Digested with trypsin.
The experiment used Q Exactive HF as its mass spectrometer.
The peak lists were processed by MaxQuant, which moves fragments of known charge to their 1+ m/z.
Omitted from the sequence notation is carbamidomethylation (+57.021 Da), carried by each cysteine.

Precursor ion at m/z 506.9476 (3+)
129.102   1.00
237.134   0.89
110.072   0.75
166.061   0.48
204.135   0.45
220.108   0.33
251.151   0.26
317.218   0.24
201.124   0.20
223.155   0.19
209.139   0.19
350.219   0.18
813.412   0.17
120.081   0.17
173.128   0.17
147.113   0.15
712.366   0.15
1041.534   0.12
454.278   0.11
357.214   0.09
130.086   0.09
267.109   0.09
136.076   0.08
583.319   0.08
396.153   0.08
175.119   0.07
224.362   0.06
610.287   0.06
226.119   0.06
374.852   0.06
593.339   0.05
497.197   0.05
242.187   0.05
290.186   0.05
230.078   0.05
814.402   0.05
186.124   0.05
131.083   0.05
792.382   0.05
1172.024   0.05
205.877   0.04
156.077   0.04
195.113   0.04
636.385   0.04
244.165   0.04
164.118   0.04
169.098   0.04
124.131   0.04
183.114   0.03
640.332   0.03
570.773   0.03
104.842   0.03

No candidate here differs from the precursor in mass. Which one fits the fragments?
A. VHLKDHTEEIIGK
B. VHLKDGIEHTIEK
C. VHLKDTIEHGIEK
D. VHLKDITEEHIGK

D

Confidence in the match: near certain, 99%
Peak labels:
- immonium H, 110.072
- y1-H2O, 129.102
- y1-NH3, 130.086
- y1, 147.113
- y2-H2O, 186.124
- y2, 204.135
- a2, 209.139
- internal HL-CO, 223.155
- b2, 237.134
- internal LK, 242.187
- internal HL, 251.151
- internal EH, 267.109
- y3, 317.218
- b3, 350.219
- internal LKD, 357.214
- internal EEH, 396.153
- y4, 454.278
- internal TEEH, 497.197
- y5, 583.319
- b5, 593.339
- y6, 712.366
- y7, 813.412